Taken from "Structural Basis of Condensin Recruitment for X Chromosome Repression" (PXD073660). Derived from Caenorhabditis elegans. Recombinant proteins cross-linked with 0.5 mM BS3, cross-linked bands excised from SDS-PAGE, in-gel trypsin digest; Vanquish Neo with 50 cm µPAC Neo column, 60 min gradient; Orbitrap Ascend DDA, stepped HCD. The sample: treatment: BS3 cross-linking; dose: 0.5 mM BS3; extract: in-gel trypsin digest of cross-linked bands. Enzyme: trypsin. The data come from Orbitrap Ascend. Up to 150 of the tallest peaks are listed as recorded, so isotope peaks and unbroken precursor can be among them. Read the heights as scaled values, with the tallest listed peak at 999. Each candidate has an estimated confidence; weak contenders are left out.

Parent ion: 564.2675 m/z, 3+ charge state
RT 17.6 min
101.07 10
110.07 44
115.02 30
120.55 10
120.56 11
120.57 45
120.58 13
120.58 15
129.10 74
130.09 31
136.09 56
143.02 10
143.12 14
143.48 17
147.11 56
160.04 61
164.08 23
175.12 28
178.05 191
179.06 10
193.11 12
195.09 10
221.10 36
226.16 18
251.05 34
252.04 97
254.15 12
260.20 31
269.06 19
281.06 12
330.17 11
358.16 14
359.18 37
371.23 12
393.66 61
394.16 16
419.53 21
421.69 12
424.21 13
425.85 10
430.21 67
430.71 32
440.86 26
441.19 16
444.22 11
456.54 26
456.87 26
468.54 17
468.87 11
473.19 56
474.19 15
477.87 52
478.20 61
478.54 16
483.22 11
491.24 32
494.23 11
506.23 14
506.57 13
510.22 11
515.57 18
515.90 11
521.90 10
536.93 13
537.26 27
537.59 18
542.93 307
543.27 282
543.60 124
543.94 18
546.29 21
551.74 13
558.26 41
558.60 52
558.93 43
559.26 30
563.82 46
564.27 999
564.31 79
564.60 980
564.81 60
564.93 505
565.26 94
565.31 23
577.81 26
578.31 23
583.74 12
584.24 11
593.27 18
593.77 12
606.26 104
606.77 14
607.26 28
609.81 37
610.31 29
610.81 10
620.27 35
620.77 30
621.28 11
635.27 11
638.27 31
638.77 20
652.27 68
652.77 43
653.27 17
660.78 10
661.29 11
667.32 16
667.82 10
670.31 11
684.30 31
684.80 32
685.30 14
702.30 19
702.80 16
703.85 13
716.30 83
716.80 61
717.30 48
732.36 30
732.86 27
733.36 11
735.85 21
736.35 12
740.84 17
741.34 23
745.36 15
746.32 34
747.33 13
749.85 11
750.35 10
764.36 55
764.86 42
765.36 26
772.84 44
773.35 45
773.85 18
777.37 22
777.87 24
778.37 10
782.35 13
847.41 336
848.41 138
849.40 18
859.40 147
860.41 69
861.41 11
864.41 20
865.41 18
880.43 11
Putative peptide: (+26)-HGHDFNREM(ox)HQLK
Confidence: good, 85%
PTMs: an acetaldehyde adduct on the N-terminus and oxidation on M9
Theoretical neutral mass: 1689.7794 Da
Precursor mass error: +0.7 ppm
Share of listed intensity explained: 60%
Bonds covered: 9 of 12
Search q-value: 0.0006
Source protein: Condensin complex subunit 1 (dpy-28, Q9U2M1)
Taxon: Caenorhabditis elegans
Stretches of unproven order: F5-E8
Matched peaks: immonium Q = 101.07, immonium H = 110.07, y1-H2O = 129.10, y1-NH3 = 130.09, a1 = 136.09, y1 = 147.11, b1 = 164.08, a2 = 193.11, b2 = 221.10, y2 = 260.20, a3 = 330.17, b3 = 358.16, y3-NH3 = 371.23, b4 = 473.19, b4 isotope = 474.19, b8++ = 510.22, parent-CH4SO+++ = 542.93, parent-CH4SO+++ isotope = 543.27, parent-CH4SO+++ 2nd isotope = 543.60, parent-CH4SO+++ 3rd isotope = 543.94, parent-H2O+++ = 558.26, parent-NH3+++ = 558.60, parent-NH3+++ isotope = 558.93, parent-NH3+++ 2nd isotope = 559.26, parent+++ = 564.27, parent+++ isotope = 564.60, parent+++ 2nd isotope = 564.93, y9-CH4SO++ = 577.81, y9-CH4SO++ isotope = 578.31, b9++ = 583.74, b9++ isotope = 584.24, y9++ = 609.81, y9++ isotope = 610.31, y9++ 2nd isotope = 610.81, b10++ = 652.27, b10++ isotope = 652.77, b10++ 2nd isotope = 653.27, y10++ = 667.32, y10++ isotope = 667.82, y11-CH4SO++ = 703.85, b11++ = 716.30, b11++ isotope = 716.80, b11++ 2nd isotope = 717.30, y12-CH4SO++ = 732.36, y12-CH4SO++ isotope = 732.86, y12-CH4SO++ 2nd isotope = 733.36, y11++ = 735.85, y11++ isotope = 736.35, y12++ = 764.36, y12++ isotope = 764.86, y12++ 2nd isotope = 765.36, b12++ = 772.84, b12++ isotope = 773.35, b12++ 2nd isotope = 773.85